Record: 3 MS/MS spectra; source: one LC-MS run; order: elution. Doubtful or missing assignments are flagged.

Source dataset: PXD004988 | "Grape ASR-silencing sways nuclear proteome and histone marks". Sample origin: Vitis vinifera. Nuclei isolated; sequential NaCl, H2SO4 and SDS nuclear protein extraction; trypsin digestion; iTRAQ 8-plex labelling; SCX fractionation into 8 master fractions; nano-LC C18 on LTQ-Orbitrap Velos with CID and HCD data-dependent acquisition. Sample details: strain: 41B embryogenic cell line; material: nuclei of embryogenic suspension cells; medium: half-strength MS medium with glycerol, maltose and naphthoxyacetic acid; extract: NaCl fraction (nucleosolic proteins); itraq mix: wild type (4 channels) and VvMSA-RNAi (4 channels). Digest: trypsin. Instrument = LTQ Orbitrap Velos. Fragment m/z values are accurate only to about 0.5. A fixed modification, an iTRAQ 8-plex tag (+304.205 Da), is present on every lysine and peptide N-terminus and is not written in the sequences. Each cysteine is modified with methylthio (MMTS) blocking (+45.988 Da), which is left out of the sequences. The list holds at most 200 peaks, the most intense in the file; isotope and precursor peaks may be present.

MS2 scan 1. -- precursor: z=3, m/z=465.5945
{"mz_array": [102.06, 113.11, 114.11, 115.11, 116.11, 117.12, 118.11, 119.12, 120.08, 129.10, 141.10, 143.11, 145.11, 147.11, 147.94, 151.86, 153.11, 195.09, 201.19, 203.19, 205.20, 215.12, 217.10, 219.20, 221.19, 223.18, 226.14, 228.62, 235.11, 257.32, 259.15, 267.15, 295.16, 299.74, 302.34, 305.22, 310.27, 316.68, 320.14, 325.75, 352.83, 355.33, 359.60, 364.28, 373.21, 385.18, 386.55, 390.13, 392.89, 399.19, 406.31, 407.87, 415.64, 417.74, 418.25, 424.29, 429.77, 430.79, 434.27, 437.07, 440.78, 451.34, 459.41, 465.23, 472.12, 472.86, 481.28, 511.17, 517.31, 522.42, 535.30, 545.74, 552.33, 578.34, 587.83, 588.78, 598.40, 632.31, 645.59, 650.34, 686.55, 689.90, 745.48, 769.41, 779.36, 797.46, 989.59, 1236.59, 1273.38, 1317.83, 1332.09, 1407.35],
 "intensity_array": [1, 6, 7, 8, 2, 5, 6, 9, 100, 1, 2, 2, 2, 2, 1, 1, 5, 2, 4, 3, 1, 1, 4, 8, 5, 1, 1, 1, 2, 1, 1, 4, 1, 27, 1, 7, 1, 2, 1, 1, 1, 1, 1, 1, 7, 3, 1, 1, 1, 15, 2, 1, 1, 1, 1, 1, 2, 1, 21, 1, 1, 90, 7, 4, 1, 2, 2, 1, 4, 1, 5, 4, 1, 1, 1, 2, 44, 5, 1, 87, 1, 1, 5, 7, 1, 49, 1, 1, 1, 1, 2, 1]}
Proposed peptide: unidentified
Neutral mass: 1393.762 Da

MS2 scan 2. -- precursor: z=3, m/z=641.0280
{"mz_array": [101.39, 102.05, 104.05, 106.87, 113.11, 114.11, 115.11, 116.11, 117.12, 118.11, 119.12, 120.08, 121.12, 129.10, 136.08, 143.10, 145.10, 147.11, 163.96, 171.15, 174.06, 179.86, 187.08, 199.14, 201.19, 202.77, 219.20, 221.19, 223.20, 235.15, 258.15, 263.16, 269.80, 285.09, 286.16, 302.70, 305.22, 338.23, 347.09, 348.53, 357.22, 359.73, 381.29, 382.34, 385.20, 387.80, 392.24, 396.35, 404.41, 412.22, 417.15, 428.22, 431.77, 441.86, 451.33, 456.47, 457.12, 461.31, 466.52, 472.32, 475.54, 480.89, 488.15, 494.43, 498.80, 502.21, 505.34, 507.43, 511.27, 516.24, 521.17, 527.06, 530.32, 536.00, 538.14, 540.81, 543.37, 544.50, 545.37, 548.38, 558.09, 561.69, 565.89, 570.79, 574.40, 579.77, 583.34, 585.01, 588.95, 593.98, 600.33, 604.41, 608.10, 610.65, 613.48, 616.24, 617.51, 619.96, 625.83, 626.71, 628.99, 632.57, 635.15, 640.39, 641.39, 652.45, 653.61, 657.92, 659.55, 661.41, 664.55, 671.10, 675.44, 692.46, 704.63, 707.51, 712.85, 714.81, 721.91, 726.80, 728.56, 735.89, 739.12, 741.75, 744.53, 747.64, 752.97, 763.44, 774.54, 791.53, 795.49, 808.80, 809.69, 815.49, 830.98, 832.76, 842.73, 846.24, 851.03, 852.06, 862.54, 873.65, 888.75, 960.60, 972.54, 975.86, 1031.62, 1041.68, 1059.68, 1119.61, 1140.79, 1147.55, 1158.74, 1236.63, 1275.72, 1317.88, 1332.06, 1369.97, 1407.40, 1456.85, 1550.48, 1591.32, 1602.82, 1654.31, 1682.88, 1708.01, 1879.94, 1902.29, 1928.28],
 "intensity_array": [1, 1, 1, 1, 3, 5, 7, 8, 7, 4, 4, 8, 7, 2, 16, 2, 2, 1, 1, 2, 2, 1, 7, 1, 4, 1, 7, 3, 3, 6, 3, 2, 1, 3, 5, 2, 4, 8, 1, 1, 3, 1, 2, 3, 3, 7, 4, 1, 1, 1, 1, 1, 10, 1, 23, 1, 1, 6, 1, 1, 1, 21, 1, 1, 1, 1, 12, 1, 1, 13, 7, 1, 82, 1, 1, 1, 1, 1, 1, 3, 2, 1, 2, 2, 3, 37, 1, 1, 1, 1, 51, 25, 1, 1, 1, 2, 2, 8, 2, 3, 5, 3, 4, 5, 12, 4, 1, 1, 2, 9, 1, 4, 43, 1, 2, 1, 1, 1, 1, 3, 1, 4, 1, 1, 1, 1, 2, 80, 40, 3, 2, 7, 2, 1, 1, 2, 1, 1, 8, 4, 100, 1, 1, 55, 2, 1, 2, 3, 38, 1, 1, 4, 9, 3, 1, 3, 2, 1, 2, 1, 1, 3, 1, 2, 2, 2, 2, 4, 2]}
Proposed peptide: SLVAVQ[+0.9840]GVVYCK - high
Calculated mass: 1920.0674 Da; Neutral mass: 1920.062 Da
Marked peaks: {"451.33": "y(1)", "600.33": "y(2)", "763.44": "y(3)", "382.34": "y(3)++", "862.54": "y(4)", "431.77": "y(4)++", "1147.55": "y(7)", "574.40": "y(7)++", "659.55": "y(9)++", "392.24": "b(1)", "505.34": "b(2)", "604.41": "b(3)", "675.44": "b(4)", "338.23": "b(4)++", "774.54": "b(5)", "960.60": "b(7)", "480.89": "b(7)++", "1059.68": "b(8)", "530.32": "b(8)++", "1158.74": "b(9)", "579.77": "b(9)++", "661.41": "b(10)++", "735.89": "b(11)++", "1041.68": "b(8)-H2O", "652.45": "b(10)-H2O++", "136.08": "Y immonium"}

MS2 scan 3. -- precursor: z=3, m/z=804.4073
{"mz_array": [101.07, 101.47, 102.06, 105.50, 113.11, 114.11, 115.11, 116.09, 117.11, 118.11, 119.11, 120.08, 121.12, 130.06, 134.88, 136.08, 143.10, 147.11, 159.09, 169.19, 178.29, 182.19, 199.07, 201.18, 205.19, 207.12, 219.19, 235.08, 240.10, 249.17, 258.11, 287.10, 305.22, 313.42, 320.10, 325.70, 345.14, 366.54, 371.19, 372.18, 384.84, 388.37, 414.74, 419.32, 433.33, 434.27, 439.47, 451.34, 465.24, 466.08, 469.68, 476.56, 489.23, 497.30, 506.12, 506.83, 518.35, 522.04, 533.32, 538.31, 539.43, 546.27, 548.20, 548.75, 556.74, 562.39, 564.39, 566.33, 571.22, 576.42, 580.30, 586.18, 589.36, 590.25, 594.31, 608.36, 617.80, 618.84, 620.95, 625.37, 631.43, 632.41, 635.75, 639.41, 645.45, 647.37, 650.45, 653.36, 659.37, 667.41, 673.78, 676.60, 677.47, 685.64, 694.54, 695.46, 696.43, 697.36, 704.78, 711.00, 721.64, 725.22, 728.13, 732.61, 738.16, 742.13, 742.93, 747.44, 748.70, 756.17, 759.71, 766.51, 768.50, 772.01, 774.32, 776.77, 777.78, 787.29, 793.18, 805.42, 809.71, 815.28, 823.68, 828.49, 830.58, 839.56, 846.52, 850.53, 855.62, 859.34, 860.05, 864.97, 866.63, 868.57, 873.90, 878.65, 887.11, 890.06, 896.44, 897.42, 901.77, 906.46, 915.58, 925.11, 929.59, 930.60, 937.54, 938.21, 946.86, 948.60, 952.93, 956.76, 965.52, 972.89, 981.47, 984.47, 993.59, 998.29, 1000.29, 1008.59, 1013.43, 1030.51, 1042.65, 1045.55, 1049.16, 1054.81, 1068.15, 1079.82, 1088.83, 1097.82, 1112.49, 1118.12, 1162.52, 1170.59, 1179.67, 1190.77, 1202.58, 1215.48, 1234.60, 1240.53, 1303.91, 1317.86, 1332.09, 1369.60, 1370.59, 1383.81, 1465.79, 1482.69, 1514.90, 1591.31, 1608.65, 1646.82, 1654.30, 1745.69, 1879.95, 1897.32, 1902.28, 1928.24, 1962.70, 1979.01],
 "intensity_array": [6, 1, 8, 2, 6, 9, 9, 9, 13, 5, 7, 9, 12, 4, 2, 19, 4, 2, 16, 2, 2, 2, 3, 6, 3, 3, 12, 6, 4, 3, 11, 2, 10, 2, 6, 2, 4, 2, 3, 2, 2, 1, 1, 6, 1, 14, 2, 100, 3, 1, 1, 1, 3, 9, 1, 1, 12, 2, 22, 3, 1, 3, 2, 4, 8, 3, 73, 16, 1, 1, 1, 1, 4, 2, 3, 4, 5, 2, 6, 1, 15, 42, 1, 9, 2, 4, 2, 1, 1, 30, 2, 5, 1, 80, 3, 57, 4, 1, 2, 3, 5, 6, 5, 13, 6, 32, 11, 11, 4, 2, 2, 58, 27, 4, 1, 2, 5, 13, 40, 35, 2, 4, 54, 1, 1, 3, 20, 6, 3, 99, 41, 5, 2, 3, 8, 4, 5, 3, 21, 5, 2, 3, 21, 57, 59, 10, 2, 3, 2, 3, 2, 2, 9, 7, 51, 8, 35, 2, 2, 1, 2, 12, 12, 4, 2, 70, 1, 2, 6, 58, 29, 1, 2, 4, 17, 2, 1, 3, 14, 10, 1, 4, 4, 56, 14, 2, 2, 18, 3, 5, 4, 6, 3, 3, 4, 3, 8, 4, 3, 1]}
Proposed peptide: EVVN[+0.9840]CSEQEIYAMLK - high
Calculated mass: 2410.2044 Da; Neutral mass: 2410.200 Da
Marked peaks: {"451.34": "y(1)", "564.39": "y(2)", "695.46": "y(3)", "766.51": "y(4)", "929.59": "y(5)", "1042.65": "y(6)", "650.45": "y(8)++", "434.27": "b(1)", "533.32": "b(2)", "632.41": "b(3)", "747.44": "b(4)", "896.44": "b(5)", "1112.49": "b(7)", "556.74": "b(7)++", "1240.53": "b(8)", "1369.60": "b(9)", "685.64": "b(9)++", "1482.69": "b(10)", "742.13": "b(10)++", "823.68": "b(11)++", "859.34": "b(12)++", "1646.82": "y(11)-H2O", "965.52": "b(6)-H2O", "915.58": "b(13)-H2O++", "136.08": "Y immonium", "696.43": "y(3) iso1", "897.42": "b(5) iso1", "930.60": "y(5) iso1", "1370.59": "b(9) iso1"}